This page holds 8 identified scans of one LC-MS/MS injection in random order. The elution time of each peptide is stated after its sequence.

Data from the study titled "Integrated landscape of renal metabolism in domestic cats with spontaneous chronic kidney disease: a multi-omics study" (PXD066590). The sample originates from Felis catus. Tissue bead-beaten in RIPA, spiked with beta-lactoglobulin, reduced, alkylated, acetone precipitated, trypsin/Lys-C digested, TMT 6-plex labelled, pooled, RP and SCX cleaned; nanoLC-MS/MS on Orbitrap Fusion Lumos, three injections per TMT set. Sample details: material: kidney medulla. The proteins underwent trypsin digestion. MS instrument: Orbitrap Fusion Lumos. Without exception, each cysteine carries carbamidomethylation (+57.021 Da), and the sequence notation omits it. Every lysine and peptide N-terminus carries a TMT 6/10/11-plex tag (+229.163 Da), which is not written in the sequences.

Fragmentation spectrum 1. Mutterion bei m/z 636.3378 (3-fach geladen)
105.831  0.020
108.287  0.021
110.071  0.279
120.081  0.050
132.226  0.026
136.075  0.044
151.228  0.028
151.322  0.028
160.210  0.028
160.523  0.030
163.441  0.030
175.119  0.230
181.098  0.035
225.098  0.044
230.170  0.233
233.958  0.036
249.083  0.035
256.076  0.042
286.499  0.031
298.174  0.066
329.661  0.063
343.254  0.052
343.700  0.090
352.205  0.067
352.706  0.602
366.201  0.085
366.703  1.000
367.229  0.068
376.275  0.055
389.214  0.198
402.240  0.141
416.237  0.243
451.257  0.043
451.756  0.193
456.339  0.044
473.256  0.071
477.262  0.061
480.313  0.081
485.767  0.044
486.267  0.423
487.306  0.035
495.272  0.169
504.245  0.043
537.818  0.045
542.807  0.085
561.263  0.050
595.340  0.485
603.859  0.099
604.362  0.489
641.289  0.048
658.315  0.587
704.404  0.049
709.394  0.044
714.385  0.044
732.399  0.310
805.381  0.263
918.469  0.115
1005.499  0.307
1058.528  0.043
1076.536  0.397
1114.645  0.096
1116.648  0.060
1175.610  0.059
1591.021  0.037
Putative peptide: HLDHVASLFPGDVDR (high)
Peak annotations:
H immonium: 110.071
F immonium: 120.081
y1: 175.119
whole tag: 230.170
b3(2+): 298.174
y6(2+): 329.661
b4(2+): 366.703
b1: 367.229
y3: 389.214
b5(2+): 416.237
b6(2+): 451.756
b2: 480.313
b7-H2O(2+): 486.267
b7(2+): 495.272
y4: 504.245
b8-H2O(2+): 542.807
y5: 561.263
b3: 595.340
y6-NH3: 641.289
y6: 658.315
a4: 704.404
b4-H2O: 714.385
b4: 732.399
y7: 805.381
y8: 918.469
y9: 1005.499
y10-H2O: 1058.528
y10: 1076.536
y11: 1175.610
Eluted at 70.5 min

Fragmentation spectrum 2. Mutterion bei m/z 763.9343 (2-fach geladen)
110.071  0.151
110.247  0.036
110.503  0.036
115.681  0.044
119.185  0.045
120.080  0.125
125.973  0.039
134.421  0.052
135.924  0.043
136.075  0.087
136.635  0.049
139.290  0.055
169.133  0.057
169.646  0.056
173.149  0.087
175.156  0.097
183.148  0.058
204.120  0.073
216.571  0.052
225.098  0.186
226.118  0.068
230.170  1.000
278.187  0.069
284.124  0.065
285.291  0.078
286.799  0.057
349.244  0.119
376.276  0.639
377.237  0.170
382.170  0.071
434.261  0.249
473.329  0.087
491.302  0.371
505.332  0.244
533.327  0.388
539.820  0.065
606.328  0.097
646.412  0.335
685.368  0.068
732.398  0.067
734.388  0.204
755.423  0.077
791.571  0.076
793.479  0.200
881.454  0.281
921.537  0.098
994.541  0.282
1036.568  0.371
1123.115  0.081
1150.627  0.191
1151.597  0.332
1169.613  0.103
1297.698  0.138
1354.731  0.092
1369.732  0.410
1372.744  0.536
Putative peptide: FGVLFQDDK (high)
Peak annotations:
F immonium: 120.080
whole tag: 230.170
a1: 349.244
y1: 376.276
b1: 377.237
b2: 434.261
y2: 491.302
a3: 505.332
b3: 533.327
y3: 606.328
b4: 646.412
y4: 734.388
precursor-NH3(2+): 755.423
b5: 793.479
y5: 881.454
b6: 921.537
y6: 994.541
b7: 1036.568
y8: 1150.627
b8: 1151.597
Eluted at 130.3 min

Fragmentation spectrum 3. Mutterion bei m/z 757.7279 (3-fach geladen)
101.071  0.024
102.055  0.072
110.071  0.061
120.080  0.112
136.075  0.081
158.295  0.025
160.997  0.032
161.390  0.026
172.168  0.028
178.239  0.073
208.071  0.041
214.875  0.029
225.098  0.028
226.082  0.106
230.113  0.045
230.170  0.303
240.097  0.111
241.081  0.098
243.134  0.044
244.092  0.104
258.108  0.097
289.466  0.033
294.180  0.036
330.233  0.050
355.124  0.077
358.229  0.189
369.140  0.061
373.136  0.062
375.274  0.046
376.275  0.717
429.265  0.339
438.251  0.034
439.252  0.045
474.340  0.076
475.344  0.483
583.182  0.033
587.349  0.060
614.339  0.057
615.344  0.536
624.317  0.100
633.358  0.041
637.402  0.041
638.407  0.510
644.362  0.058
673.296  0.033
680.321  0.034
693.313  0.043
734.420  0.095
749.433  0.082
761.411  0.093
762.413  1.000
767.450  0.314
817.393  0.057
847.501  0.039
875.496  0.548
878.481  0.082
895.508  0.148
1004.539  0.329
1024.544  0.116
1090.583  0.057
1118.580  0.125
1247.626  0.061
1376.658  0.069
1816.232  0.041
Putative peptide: QAWFIENEEQEYVK (high)
Peak annotations:
Q immonium: 101.071
E immonium: 102.055
F immonium: 120.080
Y immonium: 136.075
int. EN-H2O: 226.082
int. EQ-CO: 230.113
whole tag: 230.170
int. EQ-H2O: 240.097
int. IE: 243.134
int. EN: 244.092
int. EQ: 258.108
a1: 330.233
int. ENE-H2O: 355.124
b1: 358.229
int. ENE: 373.136
y1: 376.275
b2: 429.265
y5-H2O(2+): 439.252
y2: 475.344
a3: 587.349
b3: 615.344
y3: 638.407
a4: 734.420
y4-H2O: 749.433
b4: 762.413
y4: 767.450
a5: 847.501
b5: 875.496
y5-NH3: 878.481
y5: 895.508
b6: 1004.539
y6: 1024.544
a7: 1090.583
b7: 1118.580
b8: 1247.626
b9: 1376.658
Eluted at 126.8 min

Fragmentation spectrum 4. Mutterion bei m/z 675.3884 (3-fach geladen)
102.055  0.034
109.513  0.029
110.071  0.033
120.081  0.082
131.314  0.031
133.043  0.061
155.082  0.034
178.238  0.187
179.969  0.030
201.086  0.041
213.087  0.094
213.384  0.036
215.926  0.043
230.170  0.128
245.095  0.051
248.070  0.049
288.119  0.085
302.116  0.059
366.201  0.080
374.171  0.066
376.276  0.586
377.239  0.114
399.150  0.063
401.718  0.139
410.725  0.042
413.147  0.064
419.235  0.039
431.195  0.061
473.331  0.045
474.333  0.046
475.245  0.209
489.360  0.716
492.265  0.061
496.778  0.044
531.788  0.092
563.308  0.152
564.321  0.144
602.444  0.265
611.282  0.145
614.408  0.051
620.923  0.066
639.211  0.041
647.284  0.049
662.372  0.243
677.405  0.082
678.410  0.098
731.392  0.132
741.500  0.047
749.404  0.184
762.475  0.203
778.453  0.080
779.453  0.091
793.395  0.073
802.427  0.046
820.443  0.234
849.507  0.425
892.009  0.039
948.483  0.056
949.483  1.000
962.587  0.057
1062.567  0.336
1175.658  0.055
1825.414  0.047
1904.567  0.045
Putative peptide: FDAVSAELLSCILK (high)
Peak annotations:
E immonium: 102.055
F immonium: 120.081
C(cam) immonium: 133.043
int. AE: 201.086
whole tag: 230.170
int. SC: 248.070
int. SAE: 288.119
y1: 376.276
b1: 377.239
y2: 489.360
b2: 492.265
b3: 563.308
y3: 602.444
b4: 662.372
b5-H2O: 731.392
b5: 749.404
y4: 762.475
b6-H2O: 802.427
b6: 820.443
y5: 849.507
b7: 949.483
y6: 962.587
b8: 1062.567
b9: 1175.658
Eluted at 162.7 min

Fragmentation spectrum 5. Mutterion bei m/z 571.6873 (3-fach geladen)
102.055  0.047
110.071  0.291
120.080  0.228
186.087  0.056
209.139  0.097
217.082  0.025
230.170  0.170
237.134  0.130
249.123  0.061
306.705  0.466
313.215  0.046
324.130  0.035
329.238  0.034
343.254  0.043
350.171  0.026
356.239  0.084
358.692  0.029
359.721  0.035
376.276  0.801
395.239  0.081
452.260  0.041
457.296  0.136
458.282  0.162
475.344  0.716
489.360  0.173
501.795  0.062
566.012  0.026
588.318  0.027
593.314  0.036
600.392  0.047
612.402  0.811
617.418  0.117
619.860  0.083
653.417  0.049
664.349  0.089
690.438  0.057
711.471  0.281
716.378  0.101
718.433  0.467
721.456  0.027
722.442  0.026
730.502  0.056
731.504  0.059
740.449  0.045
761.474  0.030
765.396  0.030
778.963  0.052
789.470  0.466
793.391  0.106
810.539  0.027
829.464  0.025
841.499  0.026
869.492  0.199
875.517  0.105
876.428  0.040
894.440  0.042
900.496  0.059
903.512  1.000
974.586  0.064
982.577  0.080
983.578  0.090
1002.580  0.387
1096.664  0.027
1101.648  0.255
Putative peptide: LDLFANVVHVK (high)
Peak annotations:
H immonium: 110.071
F immonium: 120.080
int. AN: 186.087
int. VH-CO: 209.139
whole tag: 230.170
int. VH: 237.134
y3(2+): 306.705
b1: 343.254
y4(2+): 356.239
y1: 376.276
b2: 458.282
y2: 475.344
precursor-NH3(3+): 566.012
y3: 612.402
b9(2+): 619.860
a4: 690.438
y4: 711.471
b4: 718.433
a5: 761.474
b5: 789.470
y5: 810.539
a6: 875.517
b6: 903.512
a7: 974.586
b7: 1002.580
b8: 1101.648
Likely also present: VQPVSEILQLK/3 at m/z 571.36, with b2 457.296, y2 489.360, y3 617.418, b4 653.417, y4 730.502, b5 740.449, b6 869.492, b7 982.577
Eluted at 137.1 min

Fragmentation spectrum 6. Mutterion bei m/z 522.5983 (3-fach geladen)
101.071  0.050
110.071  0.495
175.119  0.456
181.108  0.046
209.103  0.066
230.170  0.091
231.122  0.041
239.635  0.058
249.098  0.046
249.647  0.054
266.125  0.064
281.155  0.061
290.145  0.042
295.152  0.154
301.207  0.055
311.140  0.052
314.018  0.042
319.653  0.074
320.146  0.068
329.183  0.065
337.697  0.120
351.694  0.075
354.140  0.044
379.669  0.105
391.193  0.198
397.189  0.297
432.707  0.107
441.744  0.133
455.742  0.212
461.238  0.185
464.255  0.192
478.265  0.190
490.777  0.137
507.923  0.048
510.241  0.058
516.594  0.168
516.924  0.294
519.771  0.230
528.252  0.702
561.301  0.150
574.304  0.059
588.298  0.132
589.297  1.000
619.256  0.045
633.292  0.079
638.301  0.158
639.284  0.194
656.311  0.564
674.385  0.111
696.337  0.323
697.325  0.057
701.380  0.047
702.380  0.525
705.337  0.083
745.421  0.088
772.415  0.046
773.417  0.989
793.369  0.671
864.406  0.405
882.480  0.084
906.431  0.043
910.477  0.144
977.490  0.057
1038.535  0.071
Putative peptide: ACQIAHQHTDR (high)
Peak annotations:
Q immonium: 101.071
H immonium: 110.071
y1: 175.119
int. AH-CO: 181.108
int. AH: 209.103
whole tag: 230.170
int. HQ: 266.125
y2: 290.145
b1: 301.207
y5-H2O(2+): 319.653
y5-NH3(2+): 320.146
int. HTD: 354.140
y3: 391.193
y6(2+): 397.189
y7(2+): 432.707
b6(2+): 455.742
b2: 461.238
y4-H2O: 510.241
precursor-H2O(3+): 516.594
precursor-NH3(3+): 516.924
b7(2+): 519.771
y4: 528.252
a3: 561.301
b8(2+): 588.298
b3: 589.297
y10(2+): 633.292
y5-H2O: 638.301
y5-NH3: 639.284
y5: 656.311
a4: 674.385
b10(2+): 696.337
b4: 702.380
a5: 745.421
b5: 773.417
y6: 793.369
y7: 864.406
a6: 882.480
b6: 910.477
y8: 977.490
b7: 1038.535
Eluted at 15.5 min

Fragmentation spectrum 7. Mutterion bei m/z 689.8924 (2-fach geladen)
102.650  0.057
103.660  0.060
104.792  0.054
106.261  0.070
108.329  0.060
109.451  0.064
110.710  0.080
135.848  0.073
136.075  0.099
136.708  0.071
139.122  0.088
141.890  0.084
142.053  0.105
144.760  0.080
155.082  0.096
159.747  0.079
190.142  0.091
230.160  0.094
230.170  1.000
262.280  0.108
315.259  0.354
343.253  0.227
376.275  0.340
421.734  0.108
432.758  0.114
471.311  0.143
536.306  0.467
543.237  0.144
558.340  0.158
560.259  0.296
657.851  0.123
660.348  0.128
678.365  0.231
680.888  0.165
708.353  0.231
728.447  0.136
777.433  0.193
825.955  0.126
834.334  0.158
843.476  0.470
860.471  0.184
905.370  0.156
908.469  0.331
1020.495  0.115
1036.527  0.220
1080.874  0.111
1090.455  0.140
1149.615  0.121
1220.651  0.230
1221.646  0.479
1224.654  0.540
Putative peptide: IQSLGDCK (high)
Peak annotations:
whole tag: 230.170
a1: 315.259
b1: 343.253
y1: 376.275
b2: 471.311
y2: 536.306
b3: 558.340
precursor-H2O(2+): 680.888
y4: 708.353
b5: 728.447
b6: 843.476
y6: 908.469
y7: 1036.527
Eluted at 48.7 min

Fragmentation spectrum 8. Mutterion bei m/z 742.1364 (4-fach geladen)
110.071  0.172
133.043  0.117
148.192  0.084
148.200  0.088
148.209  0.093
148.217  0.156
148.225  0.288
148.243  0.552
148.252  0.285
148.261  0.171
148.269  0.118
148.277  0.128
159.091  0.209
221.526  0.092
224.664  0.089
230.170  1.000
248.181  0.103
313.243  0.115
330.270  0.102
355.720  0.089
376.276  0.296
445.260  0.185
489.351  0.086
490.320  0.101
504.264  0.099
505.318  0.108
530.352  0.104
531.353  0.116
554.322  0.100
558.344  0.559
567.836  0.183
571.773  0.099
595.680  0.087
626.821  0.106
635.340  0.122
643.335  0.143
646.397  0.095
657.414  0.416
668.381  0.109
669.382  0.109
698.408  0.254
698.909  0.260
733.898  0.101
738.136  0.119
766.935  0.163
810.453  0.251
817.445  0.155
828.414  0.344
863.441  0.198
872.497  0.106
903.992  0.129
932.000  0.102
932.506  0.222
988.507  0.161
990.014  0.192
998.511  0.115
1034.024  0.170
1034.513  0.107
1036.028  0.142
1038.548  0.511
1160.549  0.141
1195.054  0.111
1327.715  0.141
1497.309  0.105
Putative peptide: AGSIVCGNDGWSHKPICYEK (high)
Peak annotations:
H immonium: 110.071
C(cam) immonium: 133.043
W immonium: 159.091
whole tag: 230.170
y1: 376.276
b3: 445.260
y2: 505.318
a4: 530.352
b4: 558.344
b14(3+): 643.335
b5: 657.414
y3: 668.381
y7(2+): 698.408
y7(2+) M+1: 698.909
y8(2+): 766.935
y9(2+): 810.453
b6: 817.445
y4: 828.414
y11(2+): 932.000
y11(2+) M+1: 932.506
b8: 988.507
y6: 1038.548
b10: 1160.549
Eluted at 78.1 min